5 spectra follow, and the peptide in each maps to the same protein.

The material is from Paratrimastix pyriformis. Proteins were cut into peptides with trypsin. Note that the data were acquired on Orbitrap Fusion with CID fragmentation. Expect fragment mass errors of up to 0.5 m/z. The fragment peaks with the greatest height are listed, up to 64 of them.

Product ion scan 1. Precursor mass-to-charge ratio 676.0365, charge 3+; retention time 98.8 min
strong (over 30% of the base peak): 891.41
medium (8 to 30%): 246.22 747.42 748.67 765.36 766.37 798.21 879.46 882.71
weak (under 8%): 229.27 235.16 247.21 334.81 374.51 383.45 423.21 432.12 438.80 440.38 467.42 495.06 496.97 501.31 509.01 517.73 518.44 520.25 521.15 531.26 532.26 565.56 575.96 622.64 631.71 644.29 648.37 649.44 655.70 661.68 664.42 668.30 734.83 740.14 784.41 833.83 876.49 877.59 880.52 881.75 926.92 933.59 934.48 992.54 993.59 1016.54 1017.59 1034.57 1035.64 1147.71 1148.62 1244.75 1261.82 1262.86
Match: [TMT6plex]-TGLFVEGTLNPHVADAR (near certain)
Interpreted peaks: y2 (246.22), y4 (432.12), y5 (531.26), y6 (668.30), y6^2 (334.81), y7 (765.36), y8 (879.46), y9 (992.54), y11^2 (575.96), b3 (501.31), b4 (648.37), b5 (747.42), b6 (876.49), b7 (933.59), b8 (1034.57), b8^2 (517.73), b10 (1261.82), b12^2 (748.67), b13^2 (798.21), b15^2 (891.41), b8-18 (1016.54), b15-17^2 (882.71), y5 M+1 (532.26), b4 M+1 (649.44), y7 M+1 (766.37), b6 M+1 (877.59), y8 M+1 (880.52), b7 M+1 (934.48), y9 M+1 (993.59)

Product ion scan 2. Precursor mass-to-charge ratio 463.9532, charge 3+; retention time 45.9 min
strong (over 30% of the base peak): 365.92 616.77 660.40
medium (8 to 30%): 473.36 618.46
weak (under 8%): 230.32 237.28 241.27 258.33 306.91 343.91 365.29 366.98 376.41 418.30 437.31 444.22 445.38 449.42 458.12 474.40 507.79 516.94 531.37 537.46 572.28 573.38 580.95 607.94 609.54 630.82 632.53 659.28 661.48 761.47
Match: [TMT6plex]-STLETRPK[TMT6plex] (near certain)
Interpreted peaks: y1 (376.41), y2 (473.36), y2^2 (237.28), y4^2 (365.92), y7^2 (537.46), b2 (418.30), b3 (531.37), b4 (660.40), b5 (761.47), y2 M+1 (474.40), b4 M+1 (661.48)

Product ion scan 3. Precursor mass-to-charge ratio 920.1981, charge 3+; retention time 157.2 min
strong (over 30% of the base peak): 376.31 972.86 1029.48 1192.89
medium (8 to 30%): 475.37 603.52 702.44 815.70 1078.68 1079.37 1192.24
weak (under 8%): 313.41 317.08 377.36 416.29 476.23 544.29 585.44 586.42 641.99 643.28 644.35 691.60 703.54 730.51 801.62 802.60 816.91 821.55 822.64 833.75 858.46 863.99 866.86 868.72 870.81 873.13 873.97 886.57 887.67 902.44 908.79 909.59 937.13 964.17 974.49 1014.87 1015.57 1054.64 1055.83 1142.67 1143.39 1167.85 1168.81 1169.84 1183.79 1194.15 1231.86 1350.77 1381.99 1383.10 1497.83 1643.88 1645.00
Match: [TMT6plex]-SVQVSAGPVLDVDFTQALVQVK[TMT6plex] (near certain)
Interpreted peaks: y1 (376.31), y2 (475.37), y3 (603.52), y4 (702.44), y5 (815.70), y6 (886.57), y14^2 (902.44), b2 (416.29), b4 (643.28), b5 (730.51), b6 (801.62), b7 (858.46), b9 (1054.64), b10 (1167.85), b11^2 (641.99), b12 (1381.99), b12^2 (691.60), b14 (1643.88), b14^2 (822.64), b15^2 (873.13), b16^2 (937.13), b17^2 (972.86), b18^2 (1029.48), b19^2 (1078.68), b20^2 (1142.67), b21^2 (1192.24), y3-18 (585.44), y6-18 (868.72), y1 M+1 (377.36), y2 M+1 (476.23), y4 M+1 (703.54), b6 M+1 (802.60), b9 M+1 (1055.83), b10 M+1 (1168.81), b12 M+1 (1383.10), b14 M+1 (1645.00)

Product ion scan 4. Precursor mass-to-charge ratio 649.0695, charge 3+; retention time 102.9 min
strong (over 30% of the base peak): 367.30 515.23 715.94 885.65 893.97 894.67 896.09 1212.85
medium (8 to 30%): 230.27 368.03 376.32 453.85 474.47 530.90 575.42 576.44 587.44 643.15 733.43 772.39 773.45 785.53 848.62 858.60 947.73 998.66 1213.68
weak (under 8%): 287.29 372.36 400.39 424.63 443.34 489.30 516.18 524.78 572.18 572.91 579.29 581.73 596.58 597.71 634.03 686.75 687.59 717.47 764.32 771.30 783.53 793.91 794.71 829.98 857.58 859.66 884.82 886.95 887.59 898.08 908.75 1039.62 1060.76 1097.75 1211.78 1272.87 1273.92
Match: [TMT6plex]-GLDGAEILVDK[TMT6plex]K[TMT6plex] (near certain)
Interpreted peaks: y1 (376.32), y2 (733.43), y2^2 (367.30), y3 (848.62), y4 (947.73), y4^2 (474.47), y5 (1060.76), y5^2 (530.90), y6^2 (587.44), y8^2 (687.59), y9^2 (715.94), y11^2 (829.98), b1 (287.29), b2 (400.39), b3 (515.23), b4 (572.18), b6 (772.39), b7 (885.65), b7^2 (443.34), b8 (998.66), b9 (1097.75), b10 (1212.85), b11^2 (785.53), a2 (372.36), b3 M+1 (516.18), b10 M+1 (1213.68)

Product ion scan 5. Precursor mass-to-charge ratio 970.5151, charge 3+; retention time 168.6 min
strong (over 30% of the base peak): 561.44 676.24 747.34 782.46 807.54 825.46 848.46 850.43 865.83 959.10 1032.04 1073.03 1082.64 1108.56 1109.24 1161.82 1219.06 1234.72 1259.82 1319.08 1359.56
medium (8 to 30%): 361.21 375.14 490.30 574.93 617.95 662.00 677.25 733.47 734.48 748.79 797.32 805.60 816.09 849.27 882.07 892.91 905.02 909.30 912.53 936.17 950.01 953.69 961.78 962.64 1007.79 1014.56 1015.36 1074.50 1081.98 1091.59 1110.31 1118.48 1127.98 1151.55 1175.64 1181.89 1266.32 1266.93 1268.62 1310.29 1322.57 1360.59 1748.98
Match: [TMT6plex]-FLAENDSDLSQISVSLLTADSVTVR (near certain)
Interpreted peaks: y3 (375.14), y6 (676.24), y7 (747.34), y8 (848.46), y9 (961.78), y10 (1074.50), y11 (1161.82), b2 (490.30), b9 (1234.72), b9^2 (617.95), b13^2 (825.46), b14 (1748.98), b17^2 (1032.04), b18^2 (1081.98), b21^2 (1219.06), b22^2 (1268.62), b23^2 (1319.08), b19-18^2 (1108.56), b24-18^2 (1359.56), y5 or b3 (561.44), y6 M+1 (677.25), y8 M+1 (849.27)

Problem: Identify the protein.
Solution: Nodal modulator 3 (PAPYR_3891, A0ABQ8UQM5).

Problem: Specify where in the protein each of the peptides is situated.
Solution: FLAENDSDLSQISVSLLTADSVTVR (44-68), GLDGAEILVDKK (332-343), SVQVSAGPVLDVDFTQALVQVK (465-486), TGLFVEGTLNPHVADAR (752-768), STLETRPK (1168-1175).

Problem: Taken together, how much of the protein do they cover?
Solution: Sequence coverage is 7% (84 of 1213 residues).